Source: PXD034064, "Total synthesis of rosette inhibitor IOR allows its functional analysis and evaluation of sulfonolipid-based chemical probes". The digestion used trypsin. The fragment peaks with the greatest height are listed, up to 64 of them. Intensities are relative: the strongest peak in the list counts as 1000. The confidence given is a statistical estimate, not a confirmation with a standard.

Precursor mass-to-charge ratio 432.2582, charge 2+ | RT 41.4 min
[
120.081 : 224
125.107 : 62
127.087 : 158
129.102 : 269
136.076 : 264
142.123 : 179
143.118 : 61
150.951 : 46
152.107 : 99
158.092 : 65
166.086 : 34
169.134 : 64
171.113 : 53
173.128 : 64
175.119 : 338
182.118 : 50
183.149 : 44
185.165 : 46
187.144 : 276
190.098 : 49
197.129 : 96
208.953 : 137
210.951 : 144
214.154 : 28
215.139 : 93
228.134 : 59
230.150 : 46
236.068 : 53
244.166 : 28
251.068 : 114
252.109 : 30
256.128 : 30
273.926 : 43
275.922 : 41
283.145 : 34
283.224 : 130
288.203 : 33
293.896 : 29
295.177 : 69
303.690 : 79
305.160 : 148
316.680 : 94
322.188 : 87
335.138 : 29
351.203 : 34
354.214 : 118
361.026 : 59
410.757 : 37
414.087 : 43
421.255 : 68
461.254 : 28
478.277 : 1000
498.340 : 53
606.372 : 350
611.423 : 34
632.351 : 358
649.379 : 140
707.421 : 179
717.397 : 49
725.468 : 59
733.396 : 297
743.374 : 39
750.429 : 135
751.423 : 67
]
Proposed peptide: LTK[Carbamyl]GVFR
Assignment confidence: 0.80
Runners-up: [Carbamyl]-LTKGVFR (prob. 0.10)
Species: Echinicola pacifica | Observed mass: 862.502 Da
Matched peaks, taking the likeliest candidate: 175.119 y1, 322.188 y2, 421.255 y3, 478.277 y4, 649.379 y5, 750.429 y6, 215.139 b2, 158.092 y1-NH3, 305.160 y2-NH3, 461.254 y4-NH3, 632.351 y5-NH3, 316.680 y5-NH3++, 733.396 y6-NH3, 197.129 b2-H2O, 187.144 a2, 120.081 immonium F